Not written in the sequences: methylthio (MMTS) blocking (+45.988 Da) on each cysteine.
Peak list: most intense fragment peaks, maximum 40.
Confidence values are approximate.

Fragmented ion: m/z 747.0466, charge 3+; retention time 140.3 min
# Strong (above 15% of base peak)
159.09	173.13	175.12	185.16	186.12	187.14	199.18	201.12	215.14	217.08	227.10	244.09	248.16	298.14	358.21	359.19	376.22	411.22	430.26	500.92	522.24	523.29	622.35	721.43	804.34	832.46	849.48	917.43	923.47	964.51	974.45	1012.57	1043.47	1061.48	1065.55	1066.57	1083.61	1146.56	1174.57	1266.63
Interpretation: SSIRPNCLGSLTDQVVFQTK - 0.99
Mods: only the fixed ones; Formula: C95H159N27O31S2; Theoretical neutral mass: 2238.1137 Da; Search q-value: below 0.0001; Protein match: Ubiquitin carboxyl-terminal hydrolase 2 (UBP2, Q01476); Protein positions: 117-136; Neutral mass: 2238.118 Da; Order not shown by the fragments: S1-C7, T19-K20
Peak assignments:
ion	m/z
int SI-CO	173.13
int LT-CO	187.14
int SI	201.12
int LT	215.14
int TD	217.08
int DQ	244.09
y2	248.16
y3-H2O	358.21
y3-NH3	359.19
y3	376.22
b10-H2O^2	522.24
y4	523.29
y5	622.35
y6	721.43
b7	804.34
y7-NH3	832.46
y7	849.48
b8	917.43
y8	964.51
b9	974.45
b10-H2O	1043.47
b10	1061.48
y9	1065.55
b11	1174.57

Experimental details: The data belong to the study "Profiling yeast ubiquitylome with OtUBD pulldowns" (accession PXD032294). Sample species: Saccharomyces cerevisiae. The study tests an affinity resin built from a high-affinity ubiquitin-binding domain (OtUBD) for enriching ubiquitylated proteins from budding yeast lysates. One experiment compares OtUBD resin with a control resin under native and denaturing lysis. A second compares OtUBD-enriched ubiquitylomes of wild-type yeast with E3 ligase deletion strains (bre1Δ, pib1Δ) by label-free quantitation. Protein digestion was performed with trypsin. What were the spectra measured on? Q Exactive.